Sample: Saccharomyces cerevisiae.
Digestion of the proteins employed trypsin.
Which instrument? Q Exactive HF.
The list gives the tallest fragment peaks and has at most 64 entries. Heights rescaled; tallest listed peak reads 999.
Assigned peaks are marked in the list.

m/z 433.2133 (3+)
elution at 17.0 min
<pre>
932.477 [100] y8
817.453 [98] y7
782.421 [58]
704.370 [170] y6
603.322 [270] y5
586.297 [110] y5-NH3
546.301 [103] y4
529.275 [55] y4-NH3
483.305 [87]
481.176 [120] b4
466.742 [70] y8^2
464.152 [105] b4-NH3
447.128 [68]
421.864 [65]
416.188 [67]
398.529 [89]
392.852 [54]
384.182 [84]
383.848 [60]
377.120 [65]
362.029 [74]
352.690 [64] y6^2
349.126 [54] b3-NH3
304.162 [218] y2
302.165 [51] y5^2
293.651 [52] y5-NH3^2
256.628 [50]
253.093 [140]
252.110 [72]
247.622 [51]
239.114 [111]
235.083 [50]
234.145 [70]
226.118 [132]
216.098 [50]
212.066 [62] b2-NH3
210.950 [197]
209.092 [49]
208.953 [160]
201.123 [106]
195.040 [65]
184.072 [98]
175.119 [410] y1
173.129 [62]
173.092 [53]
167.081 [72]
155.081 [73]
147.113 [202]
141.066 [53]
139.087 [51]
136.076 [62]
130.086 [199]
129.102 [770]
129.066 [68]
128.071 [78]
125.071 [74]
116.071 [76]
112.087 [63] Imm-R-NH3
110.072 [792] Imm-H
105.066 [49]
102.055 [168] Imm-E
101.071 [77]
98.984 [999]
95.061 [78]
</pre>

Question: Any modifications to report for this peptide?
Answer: Nope.

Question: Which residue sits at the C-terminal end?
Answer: Residue: arginine (R).

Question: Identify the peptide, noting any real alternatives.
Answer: NNHDLTGNKER
Chance of being right: 99%

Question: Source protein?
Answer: Ubiquitin ligase-binding protein BUL1 (BUL1, P48524), residues 645 to 655.

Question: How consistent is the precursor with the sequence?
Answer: The m/z should be 433.2130 in theory, so the error is +0.8 ppm.

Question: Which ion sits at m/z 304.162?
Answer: m/z 304.162 is identified as y2, representing the last 2 residues (ER), charge 1+.